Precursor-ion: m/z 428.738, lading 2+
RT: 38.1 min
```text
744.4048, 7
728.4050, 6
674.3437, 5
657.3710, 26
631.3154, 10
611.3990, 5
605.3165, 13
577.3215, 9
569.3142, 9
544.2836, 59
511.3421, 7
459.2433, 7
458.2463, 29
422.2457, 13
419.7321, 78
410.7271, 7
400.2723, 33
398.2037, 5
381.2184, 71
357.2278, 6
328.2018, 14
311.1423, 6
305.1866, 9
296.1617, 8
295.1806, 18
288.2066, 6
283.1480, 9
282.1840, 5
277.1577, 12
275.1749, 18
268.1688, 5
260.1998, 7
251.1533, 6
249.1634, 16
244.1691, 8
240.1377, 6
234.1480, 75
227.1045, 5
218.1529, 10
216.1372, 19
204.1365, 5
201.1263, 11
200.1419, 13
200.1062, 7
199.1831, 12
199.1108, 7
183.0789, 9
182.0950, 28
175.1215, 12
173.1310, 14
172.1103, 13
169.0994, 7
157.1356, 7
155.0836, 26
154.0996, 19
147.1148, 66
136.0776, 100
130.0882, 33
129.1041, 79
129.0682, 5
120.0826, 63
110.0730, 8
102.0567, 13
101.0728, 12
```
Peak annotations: a1 (101.0728); imm(F) (120.0826); y1-H2O (129.1041); y1-NH3 (130.0882); imm(Y) (136.0776); y1 (147.1148); a2 (172.1103); b2-H2O (182.0950); b2-NH3 (183.0789); b2 (200.1062); y2-H2O (216.1372); y2 (234.1480); internal LY-CO (249.1634); internal LY (277.1577); internal YF-CO (283.1480); b3-H2O (295.1806); b3-NH3 (296.1617); internal YF (311.1423); y3 (381.2184); parent-H2O 2+ (419.7321); b4-H2O (458.2463); y4 (544.2836); b5-H2O (605.3165); y5 (657.3710); y6 (728.4050)
First choice: QALYFSK
Chance of being right: 99%
Formula: C41H61N9O11 | Monoisotopic mass: 855.4491 Da | Intensity explained: 69% | Backbone bonds with an ion: 6 of 6 | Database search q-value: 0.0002 | Measured neutral mass: 855.461 Da

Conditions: The sample: material: bacterial cells; medium: meat simulation medium; time: exponential growth phase. Proteins were proteolysed with trypsin. Instrument: Q Exactive HF-X (fragmentation by HCD).